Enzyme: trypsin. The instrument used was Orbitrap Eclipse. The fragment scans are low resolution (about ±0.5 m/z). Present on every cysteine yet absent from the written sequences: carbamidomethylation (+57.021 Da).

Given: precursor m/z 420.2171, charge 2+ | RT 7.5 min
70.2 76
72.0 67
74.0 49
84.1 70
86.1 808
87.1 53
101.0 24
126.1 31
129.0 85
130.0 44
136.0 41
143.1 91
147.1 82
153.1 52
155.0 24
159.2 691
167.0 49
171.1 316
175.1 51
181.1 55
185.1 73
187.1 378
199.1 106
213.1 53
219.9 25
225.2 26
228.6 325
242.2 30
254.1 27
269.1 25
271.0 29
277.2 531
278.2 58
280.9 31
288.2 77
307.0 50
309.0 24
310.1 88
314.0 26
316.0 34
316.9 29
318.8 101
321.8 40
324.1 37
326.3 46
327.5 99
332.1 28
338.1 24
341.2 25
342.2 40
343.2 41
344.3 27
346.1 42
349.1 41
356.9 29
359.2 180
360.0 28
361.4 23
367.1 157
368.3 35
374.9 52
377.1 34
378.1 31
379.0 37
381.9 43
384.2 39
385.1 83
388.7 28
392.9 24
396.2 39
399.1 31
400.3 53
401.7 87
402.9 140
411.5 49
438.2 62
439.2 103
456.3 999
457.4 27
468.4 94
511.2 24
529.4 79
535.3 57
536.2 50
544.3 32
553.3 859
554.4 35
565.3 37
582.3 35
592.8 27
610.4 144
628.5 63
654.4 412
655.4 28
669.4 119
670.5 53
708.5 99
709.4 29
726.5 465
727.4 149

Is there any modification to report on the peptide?
Nope.

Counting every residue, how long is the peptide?
Length: 8 residues.

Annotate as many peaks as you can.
{"b5-NH3": 456.3, "y7": 726.5, "b2": 171.1, "y3": 367.1, "y7 isotope": 727.4, "y6": 669.4, "y7-H2O": 708.5, "y4": 468.4, "a2": 143.1, "y2": 310.1, "y1-H2O": 129.0, "y1": 147.1, "y6 isotope": 670.5, "b2-H2O": 153.1, "y3 isotope": 368.3, "y5": 582.3, "b5-NH3 isotope": 457.4}

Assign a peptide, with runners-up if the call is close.
LGSNTGYK (99%)